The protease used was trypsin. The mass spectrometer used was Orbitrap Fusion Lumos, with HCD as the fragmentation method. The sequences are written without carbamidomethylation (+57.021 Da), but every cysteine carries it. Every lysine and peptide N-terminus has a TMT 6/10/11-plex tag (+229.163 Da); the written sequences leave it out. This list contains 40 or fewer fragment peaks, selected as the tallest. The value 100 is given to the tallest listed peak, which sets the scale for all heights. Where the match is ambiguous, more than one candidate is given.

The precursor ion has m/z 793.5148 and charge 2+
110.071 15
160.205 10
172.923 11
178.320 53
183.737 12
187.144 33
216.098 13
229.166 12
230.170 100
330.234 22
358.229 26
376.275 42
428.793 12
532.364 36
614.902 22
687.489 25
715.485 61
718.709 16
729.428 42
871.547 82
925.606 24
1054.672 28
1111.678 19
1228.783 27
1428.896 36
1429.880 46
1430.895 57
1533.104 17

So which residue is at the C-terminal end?
K = lysine.

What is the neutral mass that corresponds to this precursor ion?
Multiplying (m/z − 1.00728) by 2 gives a neutral mass of 1585.015 Da.

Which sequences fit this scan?
1. QKPIEGVK (0.99)

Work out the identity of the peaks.
ion	m/z
intact tag	230.170
a1	330.234
b1	358.229
y1	376.275
y3	532.364
y7^2	614.902
a2	687.489
b2	715.485
y6	871.547
b4	925.606
b5	1054.672
b6	1111.678
y7	1228.783

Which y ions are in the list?
y1, y3, y6 and y7.